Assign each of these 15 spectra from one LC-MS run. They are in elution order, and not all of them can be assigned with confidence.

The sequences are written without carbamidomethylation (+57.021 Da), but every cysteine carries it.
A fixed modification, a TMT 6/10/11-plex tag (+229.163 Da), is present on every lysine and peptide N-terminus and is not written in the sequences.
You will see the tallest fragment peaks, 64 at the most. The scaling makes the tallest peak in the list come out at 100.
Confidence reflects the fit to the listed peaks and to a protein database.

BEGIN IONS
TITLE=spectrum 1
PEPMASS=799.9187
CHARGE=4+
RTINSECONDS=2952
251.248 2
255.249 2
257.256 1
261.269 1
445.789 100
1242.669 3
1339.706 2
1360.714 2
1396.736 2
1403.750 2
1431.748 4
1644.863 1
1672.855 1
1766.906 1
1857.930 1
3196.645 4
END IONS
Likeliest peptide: VPPEPEPPNPFNQLTDKELEEYR
Confidence in the match: possible, 60%
Runners-up: other, possible, 40%
Peak identities:
1644.86 → a13
1672.86 → b13
1766.91 → y12
3196.65 → precursor

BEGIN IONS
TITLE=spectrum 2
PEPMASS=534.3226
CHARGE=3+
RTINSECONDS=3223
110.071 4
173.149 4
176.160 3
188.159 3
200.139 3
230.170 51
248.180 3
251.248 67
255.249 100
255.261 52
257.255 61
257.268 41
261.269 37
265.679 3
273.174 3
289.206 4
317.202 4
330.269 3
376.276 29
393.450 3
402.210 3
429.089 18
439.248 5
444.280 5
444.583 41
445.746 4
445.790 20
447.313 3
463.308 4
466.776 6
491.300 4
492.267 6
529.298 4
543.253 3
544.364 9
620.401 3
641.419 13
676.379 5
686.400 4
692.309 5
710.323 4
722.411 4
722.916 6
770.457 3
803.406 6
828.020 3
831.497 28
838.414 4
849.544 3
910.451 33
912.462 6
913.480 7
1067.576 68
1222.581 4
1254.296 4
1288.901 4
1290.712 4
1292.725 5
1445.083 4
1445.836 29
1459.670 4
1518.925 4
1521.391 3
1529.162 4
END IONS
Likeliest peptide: EKDEPPAK
Confidence in the match: likely, 80%
Runners-up: other, unlikely, 20%
Peak identities:
230.17 → tag ion
376.28 → y1
447.31 → y2
529.30 → b5 2+
544.36 → y3
641.42 → y4
770.46 → y5
831.50 → b3

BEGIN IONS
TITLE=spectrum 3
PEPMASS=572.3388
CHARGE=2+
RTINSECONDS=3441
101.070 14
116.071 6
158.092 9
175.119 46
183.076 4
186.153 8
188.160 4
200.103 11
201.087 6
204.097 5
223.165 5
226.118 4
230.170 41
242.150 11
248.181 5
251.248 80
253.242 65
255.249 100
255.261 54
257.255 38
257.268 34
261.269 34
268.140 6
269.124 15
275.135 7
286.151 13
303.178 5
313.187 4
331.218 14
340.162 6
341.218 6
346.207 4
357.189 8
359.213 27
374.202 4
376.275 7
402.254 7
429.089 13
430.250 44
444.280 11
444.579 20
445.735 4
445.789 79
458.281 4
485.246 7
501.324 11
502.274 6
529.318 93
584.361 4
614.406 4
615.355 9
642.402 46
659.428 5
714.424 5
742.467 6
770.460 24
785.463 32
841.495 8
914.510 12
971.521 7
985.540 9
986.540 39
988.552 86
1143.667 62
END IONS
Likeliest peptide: EAVIQAQR
Confidence in the match: confident, 98%
Runners-up: none
Peak identities:
101.07 → immonium Q
158.09 → y1-NH3
175.12 → y1
230.17 → tag ion
286.15 → y2-NH3
303.18 → y2
313.19 → int IQA
331.22 → a1
341.22 → int VIQ
357.19 → y3-NH3
359.21 → b1
402.25 → a2
430.25 → b2
485.25 → y4-NH3
501.32 → a3
502.27 → y4
529.32 → b3
614.41 → a4
615.36 → y5
642.40 → b4
714.42 → y6
742.47 → a5
770.46 → b5
785.46 → y7
841.50 → b6
1143.67 → precursor

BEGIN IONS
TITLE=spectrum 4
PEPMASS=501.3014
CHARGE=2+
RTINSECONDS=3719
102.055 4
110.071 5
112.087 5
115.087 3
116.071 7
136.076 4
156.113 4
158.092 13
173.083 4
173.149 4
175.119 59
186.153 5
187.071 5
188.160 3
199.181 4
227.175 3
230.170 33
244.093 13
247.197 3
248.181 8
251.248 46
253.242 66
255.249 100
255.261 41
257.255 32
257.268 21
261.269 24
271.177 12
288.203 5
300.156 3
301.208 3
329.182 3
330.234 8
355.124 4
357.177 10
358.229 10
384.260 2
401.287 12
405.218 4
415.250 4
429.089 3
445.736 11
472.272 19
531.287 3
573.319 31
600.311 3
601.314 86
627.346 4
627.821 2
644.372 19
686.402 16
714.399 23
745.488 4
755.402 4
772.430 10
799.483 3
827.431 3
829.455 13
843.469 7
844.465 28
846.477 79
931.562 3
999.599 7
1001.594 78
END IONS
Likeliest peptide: QGGELLR
Confidence in the match: probable, 85%
Runners-up: other, unlikely, 15%
Peak identities:
102.06 → immonium E
112.09 → immonium R-NH3
158.09 → y1-NH3
175.12 → y1
230.17 → tag ion
244.09 → int GGE
271.18 → y2-NH3
288.20 → y2
300.16 → int GEL
330.23 → a1
357.18 → int GGEL
358.23 → b1
384.26 → y3-NH3
401.29 → y3
415.25 → b2
472.27 → b3
573.32 → a4
601.31 → b4
627.35 → y6-NH3
644.37 → y6
686.40 → a5
714.40 → b5
1001.59 → precursor

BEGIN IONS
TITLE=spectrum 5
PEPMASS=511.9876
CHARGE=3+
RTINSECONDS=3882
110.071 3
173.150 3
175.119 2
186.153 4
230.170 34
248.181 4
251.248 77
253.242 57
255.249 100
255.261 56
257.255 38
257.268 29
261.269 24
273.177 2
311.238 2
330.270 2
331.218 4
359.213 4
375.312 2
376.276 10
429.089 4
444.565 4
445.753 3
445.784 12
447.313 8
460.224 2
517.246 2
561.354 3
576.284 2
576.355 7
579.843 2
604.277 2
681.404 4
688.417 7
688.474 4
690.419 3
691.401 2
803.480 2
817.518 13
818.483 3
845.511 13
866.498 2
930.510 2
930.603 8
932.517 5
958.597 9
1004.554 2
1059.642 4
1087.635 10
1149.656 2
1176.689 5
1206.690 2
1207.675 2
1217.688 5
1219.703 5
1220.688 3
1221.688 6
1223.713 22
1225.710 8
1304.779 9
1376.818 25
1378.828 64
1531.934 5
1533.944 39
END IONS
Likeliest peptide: EKELEAK
Confidence in the match: probable, 85%
Runners-up: other, unlikely, 15%
Peak identities:
230.17 → tag ion
331.22 → a1
359.21 → b1
376.28 → y1
447.31 → y2
576.36 → y3
579.84 → b6 2+
688.47 → a2
817.52 → a3
818.48 → y5
845.51 → b3
930.60 → a4
958.60 → b4
1059.64 → a5
1087.64 → b5
1533.94 → precursor

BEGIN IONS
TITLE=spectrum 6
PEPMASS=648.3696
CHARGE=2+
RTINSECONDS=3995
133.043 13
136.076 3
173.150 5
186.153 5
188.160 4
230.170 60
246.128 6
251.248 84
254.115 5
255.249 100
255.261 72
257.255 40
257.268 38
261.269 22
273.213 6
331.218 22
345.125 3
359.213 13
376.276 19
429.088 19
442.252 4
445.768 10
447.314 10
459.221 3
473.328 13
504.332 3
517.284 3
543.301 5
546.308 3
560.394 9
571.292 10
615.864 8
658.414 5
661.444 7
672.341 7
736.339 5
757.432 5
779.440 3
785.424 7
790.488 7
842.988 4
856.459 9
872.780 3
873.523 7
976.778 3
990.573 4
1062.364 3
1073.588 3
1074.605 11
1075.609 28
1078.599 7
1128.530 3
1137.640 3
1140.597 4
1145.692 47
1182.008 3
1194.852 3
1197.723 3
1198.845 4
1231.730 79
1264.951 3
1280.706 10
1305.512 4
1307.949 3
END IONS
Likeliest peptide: EM[Oxidation]ETLAK
Confidence in the match: probable, 90%
Runners-up: none
Peak identities:
230.17 → tag ion
331.22 → a1
359.21 → b1
376.28 → y1
442.25 → b2-CH4SO
447.31 → y2
560.39 → y3
571.29 → b3-CH4SO
661.44 → y4
672.34 → b4-CH4SO
736.34 → b4
785.42 → b5-CH4SO
790.49 → y5
856.46 → b6-CH4SO
873.52 → y6-CH4SO

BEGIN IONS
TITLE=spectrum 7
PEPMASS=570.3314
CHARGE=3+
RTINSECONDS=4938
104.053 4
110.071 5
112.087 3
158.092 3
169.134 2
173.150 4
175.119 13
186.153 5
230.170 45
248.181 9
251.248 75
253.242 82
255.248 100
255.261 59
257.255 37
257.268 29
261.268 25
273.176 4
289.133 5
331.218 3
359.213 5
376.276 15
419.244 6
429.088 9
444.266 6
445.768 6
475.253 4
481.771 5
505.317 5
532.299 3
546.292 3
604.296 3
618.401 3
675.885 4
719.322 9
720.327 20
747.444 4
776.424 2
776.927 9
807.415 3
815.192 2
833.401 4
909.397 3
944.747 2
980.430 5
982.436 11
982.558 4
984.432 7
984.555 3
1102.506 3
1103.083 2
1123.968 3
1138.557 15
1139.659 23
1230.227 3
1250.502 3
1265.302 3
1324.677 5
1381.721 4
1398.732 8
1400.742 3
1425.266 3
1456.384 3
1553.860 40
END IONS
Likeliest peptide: EMKDELEK
Confidence in the match: likely, 80%
Runners-up: other, unlikely, 20%
Peak identities:
104.05 → immonium M
230.17 → tag ion
331.22 → a1
359.21 → b1
376.28 → y1
481.77 → b4 2+
505.32 → y2
546.29 → b5 2+
618.40 → y3
675.89 → y7 2+
747.44 → y4

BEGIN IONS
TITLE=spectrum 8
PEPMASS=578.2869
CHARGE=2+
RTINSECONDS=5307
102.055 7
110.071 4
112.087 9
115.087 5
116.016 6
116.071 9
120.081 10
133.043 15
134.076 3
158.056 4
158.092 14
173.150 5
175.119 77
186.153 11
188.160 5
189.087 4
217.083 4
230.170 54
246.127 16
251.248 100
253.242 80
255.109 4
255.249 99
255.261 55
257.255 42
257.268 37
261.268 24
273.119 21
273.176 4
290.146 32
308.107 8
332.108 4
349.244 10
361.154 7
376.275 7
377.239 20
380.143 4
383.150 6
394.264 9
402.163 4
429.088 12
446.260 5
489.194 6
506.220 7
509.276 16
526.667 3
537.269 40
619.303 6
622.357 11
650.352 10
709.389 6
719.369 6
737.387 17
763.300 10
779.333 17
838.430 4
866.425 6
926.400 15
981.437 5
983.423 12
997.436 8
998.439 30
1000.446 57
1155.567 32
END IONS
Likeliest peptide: LCFSEDR
Confidence in the match: likely, 65%
Runners-up: other, unlikely, 35%
Peak identities:
102.06 → immonium E
112.09 → immonium R-NH3
120.08 → immonium F
133.04 → immonium C(cam)
158.09 → y1-NH3
175.12 → y1
230.17 → tag ion
273.12 → y2-NH3
290.15 → y2
402.16 → y3-NH3
489.19 → y4-NH3
506.22 → y4
622.36 → a3
650.35 → b3
709.39 → a4
719.37 → b4-H2O
737.39 → b4
838.43 → a5
866.43 → b5
1155.57 → precursor

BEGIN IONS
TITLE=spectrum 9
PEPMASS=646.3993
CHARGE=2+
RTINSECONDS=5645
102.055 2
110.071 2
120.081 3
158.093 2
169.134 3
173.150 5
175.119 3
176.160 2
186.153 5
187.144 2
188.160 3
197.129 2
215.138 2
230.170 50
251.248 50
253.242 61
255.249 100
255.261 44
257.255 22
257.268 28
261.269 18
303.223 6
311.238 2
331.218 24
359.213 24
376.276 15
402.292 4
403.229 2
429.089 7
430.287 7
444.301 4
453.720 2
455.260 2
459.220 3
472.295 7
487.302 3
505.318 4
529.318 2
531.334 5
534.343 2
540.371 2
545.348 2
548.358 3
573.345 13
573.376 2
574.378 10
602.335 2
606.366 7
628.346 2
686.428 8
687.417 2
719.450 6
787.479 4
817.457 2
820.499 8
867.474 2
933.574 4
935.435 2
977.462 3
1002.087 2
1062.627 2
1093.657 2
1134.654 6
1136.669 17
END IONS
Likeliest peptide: EITLTEK
Confidence in the match: probable, 90%
Runners-up: none
Peak identities:
102.06 → immonium E
230.17 → tag ion
331.22 → a1
359.21 → b1
376.28 → y1
444.30 → a2
472.30 → b2
505.32 → y2
545.35 → a3
573.35 → b3
606.37 → y3
686.43 → b4
719.45 → y4
787.48 → b5
820.50 → y5
933.57 → y6

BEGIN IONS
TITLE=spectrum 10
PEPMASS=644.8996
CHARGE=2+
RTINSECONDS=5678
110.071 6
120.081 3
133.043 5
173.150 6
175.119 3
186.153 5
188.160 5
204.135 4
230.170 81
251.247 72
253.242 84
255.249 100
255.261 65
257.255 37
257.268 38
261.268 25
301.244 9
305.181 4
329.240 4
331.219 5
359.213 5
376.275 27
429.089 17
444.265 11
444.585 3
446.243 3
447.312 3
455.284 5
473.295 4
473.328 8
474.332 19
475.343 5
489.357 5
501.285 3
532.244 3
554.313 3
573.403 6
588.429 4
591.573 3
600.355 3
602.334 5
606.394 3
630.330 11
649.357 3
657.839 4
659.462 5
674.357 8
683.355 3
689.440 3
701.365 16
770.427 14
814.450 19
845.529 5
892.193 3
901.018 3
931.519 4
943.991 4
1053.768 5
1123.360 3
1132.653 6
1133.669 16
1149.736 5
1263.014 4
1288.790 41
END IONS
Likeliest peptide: VDGEALVK
Confidence in the match: probable, 90%
Runners-up: none
Peak identities:
230.17 → tag ion
301.24 → a1
329.24 → b1
376.28 → y1
444.27 → b2
473.30 → a3
475.34 → y2
501.29 → b3
588.43 → y3
602.33 → a4
630.33 → b4
659.46 → y4
683.36 → b5-H2O
701.37 → b5
814.45 → b6
845.53 → y6
1288.79 → precursor

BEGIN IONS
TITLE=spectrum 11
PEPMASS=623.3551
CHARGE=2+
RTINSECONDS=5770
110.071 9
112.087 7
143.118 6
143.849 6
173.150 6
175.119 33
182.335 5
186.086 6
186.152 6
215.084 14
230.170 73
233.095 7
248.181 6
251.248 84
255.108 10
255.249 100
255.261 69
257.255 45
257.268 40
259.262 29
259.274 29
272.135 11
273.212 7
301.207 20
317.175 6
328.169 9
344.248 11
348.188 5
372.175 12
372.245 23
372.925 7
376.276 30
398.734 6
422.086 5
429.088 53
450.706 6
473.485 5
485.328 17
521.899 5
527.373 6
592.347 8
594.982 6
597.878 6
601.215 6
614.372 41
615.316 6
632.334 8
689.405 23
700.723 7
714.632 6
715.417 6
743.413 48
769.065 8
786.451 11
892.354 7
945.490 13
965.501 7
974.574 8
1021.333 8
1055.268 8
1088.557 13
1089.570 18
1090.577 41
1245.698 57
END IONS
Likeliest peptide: AALEELTNR
Confidence in the match: likely, 75%
Runners-up: other, unlikely, 25%
Peak identities:
112.09 → immonium R-NH3
175.12 → y1
230.17 → tag ion
272.14 → y2-NH3
273.21 → a1
301.21 → b1
344.25 → a2
372.25 → b2
485.33 → b3
614.37 → b4
632.33 → y5
715.42 → a5
743.41 → b5
945.49 → y8
1245.70 → precursor

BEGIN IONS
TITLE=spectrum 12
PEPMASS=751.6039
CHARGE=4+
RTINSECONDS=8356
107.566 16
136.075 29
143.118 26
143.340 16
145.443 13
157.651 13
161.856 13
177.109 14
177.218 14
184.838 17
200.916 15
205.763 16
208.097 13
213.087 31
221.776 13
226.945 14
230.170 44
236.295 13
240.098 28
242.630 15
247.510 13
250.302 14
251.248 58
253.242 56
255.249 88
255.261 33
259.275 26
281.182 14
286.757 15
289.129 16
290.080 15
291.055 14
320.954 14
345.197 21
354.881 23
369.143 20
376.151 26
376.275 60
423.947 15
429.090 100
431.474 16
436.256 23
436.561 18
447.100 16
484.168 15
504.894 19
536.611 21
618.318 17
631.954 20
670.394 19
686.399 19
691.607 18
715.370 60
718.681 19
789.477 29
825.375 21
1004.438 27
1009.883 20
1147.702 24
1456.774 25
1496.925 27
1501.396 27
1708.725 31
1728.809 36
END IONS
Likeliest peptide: YTNCGQTCIAPDYILCEPSIQDR
Confidence in the match: possible, 50%
Runners-up: other, possible, 50%
Peak identities:
136.08 → immonium Y
230.17 → tag ion
618.32 → y5
715.37 → y6
825.38 → b5
1004.44 → y8

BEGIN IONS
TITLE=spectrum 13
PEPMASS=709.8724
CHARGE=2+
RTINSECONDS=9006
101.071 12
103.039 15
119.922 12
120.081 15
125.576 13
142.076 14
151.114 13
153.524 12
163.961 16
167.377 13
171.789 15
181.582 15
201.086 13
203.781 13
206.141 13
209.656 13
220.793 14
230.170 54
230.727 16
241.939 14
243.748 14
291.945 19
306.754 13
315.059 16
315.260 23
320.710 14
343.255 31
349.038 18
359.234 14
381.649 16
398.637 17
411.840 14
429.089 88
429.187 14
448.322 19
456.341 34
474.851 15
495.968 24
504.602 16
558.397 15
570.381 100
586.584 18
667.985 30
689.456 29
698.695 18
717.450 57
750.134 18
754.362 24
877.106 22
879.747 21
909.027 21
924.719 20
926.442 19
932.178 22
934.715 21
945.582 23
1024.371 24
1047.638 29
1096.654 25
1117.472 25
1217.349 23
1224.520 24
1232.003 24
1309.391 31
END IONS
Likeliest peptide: ILNFPEQEEA
Confidence in the match: unlikely, 35%
Runners-up: other, likely, 65%
Peak identities:
101.07 → immonium Q
120.08 → immonium F
201.09 → y2-H2O
230.17 → tag ion
315.26 → a1
343.26 → b1
456.34 → b2
570.38 → b3
689.46 → a4
717.45 → b4

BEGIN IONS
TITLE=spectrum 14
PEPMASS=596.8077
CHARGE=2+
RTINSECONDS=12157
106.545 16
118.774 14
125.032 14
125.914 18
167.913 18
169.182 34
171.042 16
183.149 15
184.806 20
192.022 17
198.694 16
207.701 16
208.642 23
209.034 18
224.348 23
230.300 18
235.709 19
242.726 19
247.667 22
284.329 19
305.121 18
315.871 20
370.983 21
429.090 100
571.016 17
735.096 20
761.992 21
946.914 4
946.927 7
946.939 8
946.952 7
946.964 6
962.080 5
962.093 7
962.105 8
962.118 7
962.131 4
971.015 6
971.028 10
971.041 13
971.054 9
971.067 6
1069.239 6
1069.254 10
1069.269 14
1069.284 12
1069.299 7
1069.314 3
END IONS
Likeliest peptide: no peptide assigned

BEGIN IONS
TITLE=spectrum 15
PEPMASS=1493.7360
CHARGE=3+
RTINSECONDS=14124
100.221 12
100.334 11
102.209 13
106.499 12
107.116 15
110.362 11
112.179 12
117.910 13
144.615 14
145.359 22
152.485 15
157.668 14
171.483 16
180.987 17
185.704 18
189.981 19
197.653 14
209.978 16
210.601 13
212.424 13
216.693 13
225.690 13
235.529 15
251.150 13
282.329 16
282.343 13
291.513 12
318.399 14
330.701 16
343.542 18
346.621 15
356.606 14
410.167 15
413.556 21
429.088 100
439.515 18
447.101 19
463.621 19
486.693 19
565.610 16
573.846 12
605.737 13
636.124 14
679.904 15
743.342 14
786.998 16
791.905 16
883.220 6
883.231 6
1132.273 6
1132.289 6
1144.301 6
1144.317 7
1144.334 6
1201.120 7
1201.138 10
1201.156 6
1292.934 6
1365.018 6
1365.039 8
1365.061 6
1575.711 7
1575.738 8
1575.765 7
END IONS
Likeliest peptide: unassigned

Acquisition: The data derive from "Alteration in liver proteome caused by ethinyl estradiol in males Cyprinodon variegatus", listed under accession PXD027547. The sample derives from Cyprinodon variegatus. Sample conditions: run type: fraction series; material: liver; sex: male; TMT mix: 5 ethinyl estradiol 100 ng/L pools and 5 solvent control (DMSO) pools; time: 7 days exposure. Proteolysis was carried out with trypsin. Mass spectrometer: LTQ Orbitrap Elite.